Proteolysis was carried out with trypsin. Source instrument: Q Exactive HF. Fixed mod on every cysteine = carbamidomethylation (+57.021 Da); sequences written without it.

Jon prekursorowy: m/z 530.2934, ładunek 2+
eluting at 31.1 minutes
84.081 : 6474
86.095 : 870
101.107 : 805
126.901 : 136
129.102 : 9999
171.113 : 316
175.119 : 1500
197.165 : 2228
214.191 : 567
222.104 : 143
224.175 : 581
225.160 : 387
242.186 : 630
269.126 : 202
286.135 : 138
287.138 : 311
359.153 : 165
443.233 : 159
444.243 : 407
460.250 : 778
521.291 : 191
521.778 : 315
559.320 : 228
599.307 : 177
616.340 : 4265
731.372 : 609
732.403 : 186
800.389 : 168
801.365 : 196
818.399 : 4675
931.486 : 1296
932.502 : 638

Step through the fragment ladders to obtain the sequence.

The precursor has m/z 530.2934 and charge 2+, which gives a neutral mass of 1058.572 Da.

y ions read from the C-terminal end; the starting point is water plus a proton (19.018):
y1 175.119: +156.101 = R
y 460.250: +285.131 = tentatively E + R, or V + W, order unknown
y 559.320: +99.070 = V
y 616.340: +57.020 = G
y 731.372: +115.032 = possibly D
y 818.399: +87.027 = S
y 931.486: +113.087 = L/I
Last y -> MH+ (whole peptide): 128.09 = K

b series, N-terminal residue first, counted from a proton (1.007):
b2 242.186: +241.179 = tentatively K + L/I, order unknown
b4 444.243: +202.057 = tentatively D + S, order unknown

Putting the steps together: KLS[115.032 Da]GV[285.131 Da]R. This is not a full sequence. Each L may be isoleucine.

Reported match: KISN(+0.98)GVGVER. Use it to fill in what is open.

115.032: N(+0.98), 115.027 by calculation
285.131: GVE, 285.132 by calculation
Whole peptide: calculated 1058.572 Da, measured 1058.572.

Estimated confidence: secure
Peak assignments:
84.081 imm(K-NH3)
818.399 y(8)
616.340 y(6)
175.119 y(1)
931.486 y(9)
86.095 imm(L/I)
101.107 a(1)
460.250 y(4)
242.186 b(2)
731.372 y(7)
224.175 b(2)-H2O
214.191 a(2)
444.243 b(4)
225.160 b(2)-NH3
521.778 parent-NH3²⁺
287.138 y(2)-NH3
559.320 y(5)
801.365 y(8)-NH3
521.291 parent-H2O²⁺
599.307 y(6)-NH3
800.389 y(8)-H2O
359.153 internal SN(+0.98)GV
443.233 b(9)²⁺